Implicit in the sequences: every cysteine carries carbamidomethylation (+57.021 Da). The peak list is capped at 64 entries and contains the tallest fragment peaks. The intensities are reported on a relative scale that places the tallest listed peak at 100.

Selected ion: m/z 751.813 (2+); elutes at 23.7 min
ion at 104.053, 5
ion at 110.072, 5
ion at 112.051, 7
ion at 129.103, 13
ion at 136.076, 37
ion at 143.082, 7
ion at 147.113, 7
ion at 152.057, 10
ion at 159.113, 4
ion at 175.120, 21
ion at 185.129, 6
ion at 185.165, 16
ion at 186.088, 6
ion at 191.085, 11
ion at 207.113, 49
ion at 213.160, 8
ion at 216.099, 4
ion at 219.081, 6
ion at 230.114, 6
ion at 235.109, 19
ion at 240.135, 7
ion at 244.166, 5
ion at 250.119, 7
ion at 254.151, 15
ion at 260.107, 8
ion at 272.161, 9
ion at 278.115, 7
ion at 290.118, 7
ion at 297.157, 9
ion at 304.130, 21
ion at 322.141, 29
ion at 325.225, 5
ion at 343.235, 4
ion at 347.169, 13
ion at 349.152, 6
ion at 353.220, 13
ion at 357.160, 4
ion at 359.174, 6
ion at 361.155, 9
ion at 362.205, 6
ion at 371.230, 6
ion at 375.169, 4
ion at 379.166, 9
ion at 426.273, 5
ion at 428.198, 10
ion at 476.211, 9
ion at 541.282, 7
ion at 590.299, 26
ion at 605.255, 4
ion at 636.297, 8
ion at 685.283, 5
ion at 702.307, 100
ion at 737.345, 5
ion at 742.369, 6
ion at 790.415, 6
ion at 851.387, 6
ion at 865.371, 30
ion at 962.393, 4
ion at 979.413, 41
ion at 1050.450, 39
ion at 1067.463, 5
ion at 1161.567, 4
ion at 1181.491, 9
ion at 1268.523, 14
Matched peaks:
175.120 → y1
347.169 → y3
476.211 → y4
605.255 → y5
702.307 → y6
865.371 → y7
979.413 → y8
1050.450 → y9
1181.491 → y10
1268.523 → y11
235.109 → b2
322.141 → b3
685.283 → y6-17
962.393 → y8-17
304.130 → b3-18
207.113 → a2
186.088 → internal-AN
191.085 → internal-SM-28
219.081 → internal-SM
250.119 → internal-NY-28
278.115 → internal-NY
290.118 → internal-SMA
349.152 → internal-ANY
375.169 → internal-NYP
104.053 → M immonium
136.076 → Y immonium
Hits:
1) AYSMANYPEEGDR: secure
Elemental formula: C63H91N17O24S
Matched intensity: 63%
Backbone bonds with an ion: 10 of 12
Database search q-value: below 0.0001
Neutral mass: 1501.611 Da
Residues whose order the peaks leave open: A1-Y2, G11-D12

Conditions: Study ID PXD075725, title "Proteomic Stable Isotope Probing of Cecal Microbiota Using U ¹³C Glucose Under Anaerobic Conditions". Experimental condition: organism: mouse cecal microbiota; treatment: 100% U-13C glucose labelling; medium: deoxygenated M9 medium with 0.3 g/L sodium thioglycolate; setting: anaerobic incubation. Proteins were proteolysed with trypsin. Instrument: Orbitrap Fusion Lumos, HCD.